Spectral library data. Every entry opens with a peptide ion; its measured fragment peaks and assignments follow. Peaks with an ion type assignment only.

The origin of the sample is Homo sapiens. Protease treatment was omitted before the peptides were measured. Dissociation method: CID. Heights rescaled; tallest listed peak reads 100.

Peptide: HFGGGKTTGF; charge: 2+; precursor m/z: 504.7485
257.140 10 a2
285.135 31 b2
324.146 100 b3-H2O
342.156 2 b3
384.693 1 b8-H2O 2+
436.220 1 y9 2+
584.291 3 b6
610.319 1 y6
649.329 2 y7-H2O
667.342 7 y7
706.349 3 y8-H2O
724.364 53 y8
853.421 1 y9-H2O
871.432 20 y9
Reliability: very strong

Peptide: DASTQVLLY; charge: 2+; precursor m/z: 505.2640
159.076 1 a2
182.081 37 y1
185.165 1 internal VL-CO
199.181 2 internal LL-CO
213.160 2 internal VL
227.175 5 internal LL
274.104 2 b3
295.165 29 y2
326.244 4 internal VLL
357.140 3 b4-H2O
375.151 2 b4
408.249 29 y3
485.199 9 b5-H2O
584.267 3 b6-H2O
602.278 36 b6
635.378 1 y5
697.353 4 b7-H2O
715.363 30 b7
718.414 3 y6-H2O
736.427 1 y6
810.435 10 b8-H2O
823.453 2 y7
828.446 100 b8
Reliability: very strong

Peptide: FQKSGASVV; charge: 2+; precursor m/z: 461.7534
159.113 3 internal SV-CO
187.108 3 internal SV
216.098 1 internal SGA
217.155 5 y2
257.161 1 internal QK
259.108 11 b2-NH3
276.134 41 b2
304.187 2 y3
344.193 3 internal QKS
344.675 2 b7-H2O 2+
353.679 2 b7 2+
379.214 2 y8-H2O 2+
388.221 3 y8 2+
394.208 48 b8-H2O 2+
403.214 46 b8 2+
404.229 11 b3
432.246 1 y5
491.262 2 b4
519.278 7 y6
531.257 1 b5-NH3
548.284 1 b5
602.292 2 b6-NH3
619.321 13 b6
629.362 2 y7-H2O
647.373 100 y7
688.342 5 b7-H2O
706.353 18 b7
758.405 2 y8-NH3
775.431 4 y8
787.413 3 b8-H2O
788.400 3 b8-NH3
805.421 31 b8
Reliability: very strong